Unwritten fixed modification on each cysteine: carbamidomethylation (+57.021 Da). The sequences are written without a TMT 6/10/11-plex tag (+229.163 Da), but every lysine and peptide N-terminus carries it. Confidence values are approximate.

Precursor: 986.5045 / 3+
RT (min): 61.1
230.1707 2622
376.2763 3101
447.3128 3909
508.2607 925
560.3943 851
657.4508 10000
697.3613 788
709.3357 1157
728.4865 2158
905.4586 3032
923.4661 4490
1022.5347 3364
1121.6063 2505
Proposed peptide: YDNSLTVVSNASCTTNCLAPLAK (confidence 90%)
Calculated monoisotopic mass: 2956.5040 Da; Explained intensity: 98%; Backbone bonds with an ion: 10 of 22; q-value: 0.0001; Source protein: Glyceraldehyde-3-phosphate dehydrogenase (gapdh, Q5XJ10); Protein positions: 138-160; Species: Danio rerio; Observed mass: 2956.492 Da
Explained peaks: cleaved tag = 230.1707; y1 = 376.2763; y2 = 447.3128; b2 = 508.2607; y3 = 560.3943; y4 = 657.4508; b4 = 709.3357; y5 = 728.4865; b6-18 = 905.4586; b6 = 923.4661; b7 = 1022.5347; b8 = 1121.6063

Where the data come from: Species: Danio rerio. Zebrafish were exposed for 21 days to the aromatase inhibitor fadrozole at 0, 0.1, 1 and 10 µg/L in a fish short-term reproduction assay to link aromatase inhibition with reproductive effects. Liver and gonad proteomes of each sex were quantified by TMT-6plex, with the dose groups and replicates pooled into one multiplexed run per tissue. Tissue homogenized in urea/thiourea/CHAPS/TEAB; TCEP reduction, iodoacetamide alkylation, overnight trypsin digestion; TMT-6plex labelling and pooling; nanoLC gradient 5–95% acetonitrile, data-dependent acquisition on Q Exactive. Conditions of this sample: material: liver; time: 21 days exposure. Enzymatic digestion was performed using trypsin. Data acquired on Q Exactive.